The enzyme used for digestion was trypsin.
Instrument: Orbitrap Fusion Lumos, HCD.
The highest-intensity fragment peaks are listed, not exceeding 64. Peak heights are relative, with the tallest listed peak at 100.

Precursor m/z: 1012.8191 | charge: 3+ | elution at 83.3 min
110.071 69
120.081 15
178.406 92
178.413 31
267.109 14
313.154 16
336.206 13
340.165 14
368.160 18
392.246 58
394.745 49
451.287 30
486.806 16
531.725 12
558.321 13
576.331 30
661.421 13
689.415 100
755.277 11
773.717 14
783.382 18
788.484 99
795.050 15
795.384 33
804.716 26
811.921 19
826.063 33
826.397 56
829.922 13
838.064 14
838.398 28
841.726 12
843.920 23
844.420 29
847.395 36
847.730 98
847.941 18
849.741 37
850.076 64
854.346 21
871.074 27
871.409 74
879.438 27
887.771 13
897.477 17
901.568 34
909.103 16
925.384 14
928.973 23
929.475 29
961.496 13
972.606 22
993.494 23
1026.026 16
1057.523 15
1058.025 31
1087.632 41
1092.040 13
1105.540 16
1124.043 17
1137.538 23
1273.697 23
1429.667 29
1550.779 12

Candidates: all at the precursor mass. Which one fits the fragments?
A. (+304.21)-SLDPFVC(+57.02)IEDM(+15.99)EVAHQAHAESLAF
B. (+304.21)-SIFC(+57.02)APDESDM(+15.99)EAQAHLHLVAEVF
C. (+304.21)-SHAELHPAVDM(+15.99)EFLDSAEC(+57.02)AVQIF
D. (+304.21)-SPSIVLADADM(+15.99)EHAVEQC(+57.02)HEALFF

(D)

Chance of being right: 0.98
Annotated peaks:
689.42  b(4)
788.48  b(5)
110.07  Imm-H
392.25  b(1)
1087.63  b(8)
901.57  b(6)
1058.03  b(17)^2 13C
576.33  b(3)
844.42  b(13)^2 13C
929.48  b(15)^2 13C
879.44  b(14)^2
928.97  b(15)^2
1273.70  b(10)
993.49  b(16)^2
843.92  b(13)^2
1137.54  b(18)^2
972.61  b(7)
313.15  y(2)
1057.52  b(17)^2
120.08  Imm-F
661.42  a(4)
558.32  b(3)-18